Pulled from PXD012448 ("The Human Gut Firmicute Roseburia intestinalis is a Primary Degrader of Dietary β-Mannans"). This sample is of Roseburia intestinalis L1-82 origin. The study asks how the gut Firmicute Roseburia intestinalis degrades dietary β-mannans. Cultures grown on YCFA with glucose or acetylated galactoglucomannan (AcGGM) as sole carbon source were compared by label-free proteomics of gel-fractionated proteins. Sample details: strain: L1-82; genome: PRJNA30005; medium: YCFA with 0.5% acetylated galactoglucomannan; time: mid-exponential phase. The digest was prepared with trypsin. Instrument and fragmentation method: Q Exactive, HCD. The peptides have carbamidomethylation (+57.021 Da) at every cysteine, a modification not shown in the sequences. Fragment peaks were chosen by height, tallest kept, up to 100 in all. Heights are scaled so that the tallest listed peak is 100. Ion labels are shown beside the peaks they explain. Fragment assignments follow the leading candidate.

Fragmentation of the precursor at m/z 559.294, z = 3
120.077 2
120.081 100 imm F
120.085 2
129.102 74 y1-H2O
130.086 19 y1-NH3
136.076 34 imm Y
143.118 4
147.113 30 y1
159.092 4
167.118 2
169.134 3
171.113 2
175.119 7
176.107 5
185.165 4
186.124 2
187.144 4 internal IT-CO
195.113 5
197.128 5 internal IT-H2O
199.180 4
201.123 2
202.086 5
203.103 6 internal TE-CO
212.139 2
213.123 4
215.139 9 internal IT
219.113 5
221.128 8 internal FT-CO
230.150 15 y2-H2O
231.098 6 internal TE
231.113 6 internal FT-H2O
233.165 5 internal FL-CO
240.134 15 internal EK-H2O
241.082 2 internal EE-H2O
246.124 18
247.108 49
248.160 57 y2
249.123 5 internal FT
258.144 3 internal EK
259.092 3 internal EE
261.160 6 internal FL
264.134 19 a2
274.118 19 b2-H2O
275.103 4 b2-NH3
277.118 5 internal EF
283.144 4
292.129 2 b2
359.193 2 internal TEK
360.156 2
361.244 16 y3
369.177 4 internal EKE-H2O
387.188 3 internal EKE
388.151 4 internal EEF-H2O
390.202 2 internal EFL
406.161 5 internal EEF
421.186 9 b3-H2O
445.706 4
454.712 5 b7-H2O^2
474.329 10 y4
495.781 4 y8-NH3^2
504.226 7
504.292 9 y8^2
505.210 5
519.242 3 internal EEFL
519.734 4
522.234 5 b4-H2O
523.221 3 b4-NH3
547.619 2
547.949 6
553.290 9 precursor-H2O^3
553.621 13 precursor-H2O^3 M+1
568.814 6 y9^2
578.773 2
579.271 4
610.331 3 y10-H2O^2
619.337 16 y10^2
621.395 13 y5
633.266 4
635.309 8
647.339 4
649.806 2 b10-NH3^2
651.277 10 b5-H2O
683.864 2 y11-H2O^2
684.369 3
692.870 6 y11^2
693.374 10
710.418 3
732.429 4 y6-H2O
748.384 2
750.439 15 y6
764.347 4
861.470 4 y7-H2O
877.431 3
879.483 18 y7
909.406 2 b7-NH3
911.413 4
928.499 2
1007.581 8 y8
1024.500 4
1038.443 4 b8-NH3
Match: QYFTEKEEFLITK
Posterior probability: 99%
Next best: none
Theoretical neutral mass: 1674.8505 Da; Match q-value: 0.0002; From protein: Radical SAM-linked protein (RIL182_01898, C7G7S6); Protein positions: 138-150